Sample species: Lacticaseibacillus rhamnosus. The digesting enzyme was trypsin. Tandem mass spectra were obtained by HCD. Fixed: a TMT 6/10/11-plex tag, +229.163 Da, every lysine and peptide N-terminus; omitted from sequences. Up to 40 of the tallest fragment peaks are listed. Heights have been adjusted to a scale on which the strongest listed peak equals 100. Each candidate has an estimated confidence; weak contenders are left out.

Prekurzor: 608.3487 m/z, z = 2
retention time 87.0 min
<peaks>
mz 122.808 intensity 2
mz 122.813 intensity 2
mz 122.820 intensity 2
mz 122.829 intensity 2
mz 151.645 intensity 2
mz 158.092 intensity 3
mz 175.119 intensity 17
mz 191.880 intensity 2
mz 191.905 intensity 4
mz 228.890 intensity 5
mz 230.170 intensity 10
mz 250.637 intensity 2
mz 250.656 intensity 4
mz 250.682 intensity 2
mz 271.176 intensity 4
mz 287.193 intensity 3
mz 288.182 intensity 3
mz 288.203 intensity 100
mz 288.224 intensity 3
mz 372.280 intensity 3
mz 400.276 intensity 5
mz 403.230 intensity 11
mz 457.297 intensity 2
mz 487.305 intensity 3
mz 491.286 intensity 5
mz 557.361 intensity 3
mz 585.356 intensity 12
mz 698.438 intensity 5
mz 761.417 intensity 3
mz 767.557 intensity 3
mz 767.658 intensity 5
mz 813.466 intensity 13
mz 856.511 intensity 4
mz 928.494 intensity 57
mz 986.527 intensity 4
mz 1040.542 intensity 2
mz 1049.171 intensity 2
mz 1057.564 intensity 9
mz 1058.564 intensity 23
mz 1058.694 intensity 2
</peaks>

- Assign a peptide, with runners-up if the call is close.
  #1 GLGQLDDIR, probability 99%

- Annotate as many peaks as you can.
  175.119,y1
288.203,y2
403.230,y3
287.193,b1
400.276,b2
457.297,b3
585.356,b4
698.438,b5
813.466,b6
928.494,b7
158.092,y1-NH3
271.176,y2-NH3
372.280,a2
557.361,a4
230.170,intact tag

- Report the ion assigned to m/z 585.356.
  Peak m/z 585.356 -> b4: the first 4 residues (GLGQ), charge 1+.

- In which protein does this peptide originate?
  Lipoprotein (LRLFYP97_01333, A0A6N2Y5Z3), residues 81 to 89; number of other genes with the same peptide: 2.

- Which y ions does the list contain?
  y1, y2 and y3.